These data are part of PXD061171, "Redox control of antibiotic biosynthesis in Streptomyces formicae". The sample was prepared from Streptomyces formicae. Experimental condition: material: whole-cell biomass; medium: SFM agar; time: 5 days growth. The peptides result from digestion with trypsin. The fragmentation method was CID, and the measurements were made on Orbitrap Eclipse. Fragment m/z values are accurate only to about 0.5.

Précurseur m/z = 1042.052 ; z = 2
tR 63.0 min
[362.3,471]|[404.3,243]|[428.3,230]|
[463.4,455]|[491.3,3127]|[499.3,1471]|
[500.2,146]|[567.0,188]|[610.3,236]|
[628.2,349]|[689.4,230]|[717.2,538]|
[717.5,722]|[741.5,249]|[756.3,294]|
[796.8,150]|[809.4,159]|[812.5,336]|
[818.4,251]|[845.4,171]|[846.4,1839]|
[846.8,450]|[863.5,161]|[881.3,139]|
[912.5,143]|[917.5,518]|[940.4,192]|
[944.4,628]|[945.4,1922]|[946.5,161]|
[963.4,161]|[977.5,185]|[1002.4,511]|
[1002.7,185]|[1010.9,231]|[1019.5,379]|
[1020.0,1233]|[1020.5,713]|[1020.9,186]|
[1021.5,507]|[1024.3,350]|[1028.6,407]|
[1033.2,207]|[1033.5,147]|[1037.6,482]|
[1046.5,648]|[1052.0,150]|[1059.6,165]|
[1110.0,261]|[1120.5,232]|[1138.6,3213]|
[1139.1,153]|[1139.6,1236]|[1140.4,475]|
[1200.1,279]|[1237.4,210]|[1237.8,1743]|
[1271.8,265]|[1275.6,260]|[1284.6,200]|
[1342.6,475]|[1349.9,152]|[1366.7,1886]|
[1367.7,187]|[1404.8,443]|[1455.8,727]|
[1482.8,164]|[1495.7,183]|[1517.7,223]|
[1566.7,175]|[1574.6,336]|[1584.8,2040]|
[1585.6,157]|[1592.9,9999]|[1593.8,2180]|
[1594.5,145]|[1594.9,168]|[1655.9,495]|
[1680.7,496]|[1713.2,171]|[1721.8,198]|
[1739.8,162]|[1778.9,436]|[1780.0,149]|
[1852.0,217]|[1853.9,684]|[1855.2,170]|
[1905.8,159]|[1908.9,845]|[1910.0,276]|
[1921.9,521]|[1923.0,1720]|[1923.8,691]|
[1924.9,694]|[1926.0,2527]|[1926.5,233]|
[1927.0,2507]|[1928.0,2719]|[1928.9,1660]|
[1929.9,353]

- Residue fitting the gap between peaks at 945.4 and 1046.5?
  With a residue mass of 101.0, threonine (T) matches the gap of 101.1.

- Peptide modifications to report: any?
  Yes, specifically a TMTpro tag on the N-terminus.

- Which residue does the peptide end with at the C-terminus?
  Arginine, symbol R.

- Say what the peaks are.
  362.3 = b1; 428.3 = y4; 463.4 = a2; 491.3 = b2; 499.3 = y5; 500.2 = y5+i; 628.2 = y6; 689.4 = a4; 741.5 = y7; 812.5 = y8; 818.4 = a5; 846.4 = b5; 917.5 = a6; 945.4 = b6; 946.5 = b6+i; 1019.5 = y10-H2O; 1020.5 = y10-NH3; 1028.6 = b7-H2O; 1033.2 = precursor-H2O²⁺; 1037.6 = y10; 1046.5 = b7; 1120.5 = y11-H2O; 1138.6 = y11; 1237.8 = y12; 1271.8 = b9; 1342.6 = b10; 1366.7 = y13; 1367.7 = y13+i; 1455.8 = b11; 1584.8 = b12; 1585.6 = b12+i; 1592.9 = y15; 1593.8 = y15+i; 1655.9 = b13; 1908.9 = b16; 1910.0 = b16+i

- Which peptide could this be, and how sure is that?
  (tmtpro)-GEPEEVTPQALEAGPVR
Chance of being right: 0.99

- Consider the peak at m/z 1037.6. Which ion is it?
  The ion observed at m/z 1037.6 is y10. It represents the last 10 residues (PQALEAGPVR), charge 1+.

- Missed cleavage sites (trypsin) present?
  None present.

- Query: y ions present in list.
  y4, y5, y6, y7, y8, y10, y11, y12, y13 and y15.

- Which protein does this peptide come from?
  Sensory transduction protein RegX3 (KY5_3736c, A0A291QBA7), residues 120 to 136.